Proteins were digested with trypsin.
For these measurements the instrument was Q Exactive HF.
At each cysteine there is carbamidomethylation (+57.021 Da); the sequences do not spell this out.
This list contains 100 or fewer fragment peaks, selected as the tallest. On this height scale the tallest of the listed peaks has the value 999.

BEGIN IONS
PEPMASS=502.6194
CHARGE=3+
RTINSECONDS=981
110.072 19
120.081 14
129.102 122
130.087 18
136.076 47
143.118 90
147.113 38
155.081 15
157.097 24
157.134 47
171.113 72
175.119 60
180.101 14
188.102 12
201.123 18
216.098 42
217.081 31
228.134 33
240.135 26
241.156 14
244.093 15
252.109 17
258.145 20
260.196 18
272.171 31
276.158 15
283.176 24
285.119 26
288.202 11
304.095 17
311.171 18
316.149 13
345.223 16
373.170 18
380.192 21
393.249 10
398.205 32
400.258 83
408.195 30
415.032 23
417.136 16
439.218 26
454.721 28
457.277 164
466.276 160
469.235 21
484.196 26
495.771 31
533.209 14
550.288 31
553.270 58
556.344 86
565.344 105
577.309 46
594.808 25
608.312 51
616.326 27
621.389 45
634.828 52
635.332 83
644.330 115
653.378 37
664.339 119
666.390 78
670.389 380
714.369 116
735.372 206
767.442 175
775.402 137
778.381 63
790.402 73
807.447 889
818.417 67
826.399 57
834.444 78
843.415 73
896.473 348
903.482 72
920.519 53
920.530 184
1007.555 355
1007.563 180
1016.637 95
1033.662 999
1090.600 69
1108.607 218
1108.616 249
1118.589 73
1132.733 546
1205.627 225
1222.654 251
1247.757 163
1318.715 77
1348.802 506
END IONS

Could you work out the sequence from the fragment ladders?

At charge 3+, a precursor m/z of 502.6194 gives a neutral mass of 1504.836 Da.

y series, C-terminal residue first, counted from water plus a proton (19.018):
y1 147.113: +128.095 = K
y(n) 400.258: +253.145 = possibly P + R (order not shown)
y(n) 457.277: +57.019 = G
y(n) 556.344: +99.067 = V
y(n) 670.389: +114.045 = N
y(n) 807.447: +137.058 = H
y(n) 920.530: +113.083 = L/I
y(n) 1007.563: +87.033 = S
y(n) 1108.607: +101.044 = T
y(n) 1222.654: +114.047 = N
From the last y ion up to MH+: 283.19 = a stretch of undetermined residues

That gives (283.19 Da)NTSLHNVG(253.145 Da)K; these steps do not settle the rest. Each L may be isoleucine.

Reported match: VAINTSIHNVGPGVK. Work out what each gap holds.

Gap 283.19 -> VAI (283.190)
Gap 253.145 -> PGV (253.143)
Whole peptide: calculated 1504.836 Da, measured 1504.836.

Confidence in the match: 99%
Interpreted peaks: {"807.447": "y8", "670.389": "y7", "1222.654": "y12", "1205.627": "y12-NH3", "1108.607": "y11", "920.530": "y9", "1007.563": "y10", "457.277": "y5", "129.102": "y1-H2O", "143.118": "a2", "556.344": "y6", "400.258": "y4", "1318.715": "y13-NH3", "171.113": "b2", "1090.600": "y11-H2O", "147.113": "y1", "495.771": "y10-NH3++", "110.072": "H immonium", "130.087": "y1-NH3", "311.171": "int. VGPG"}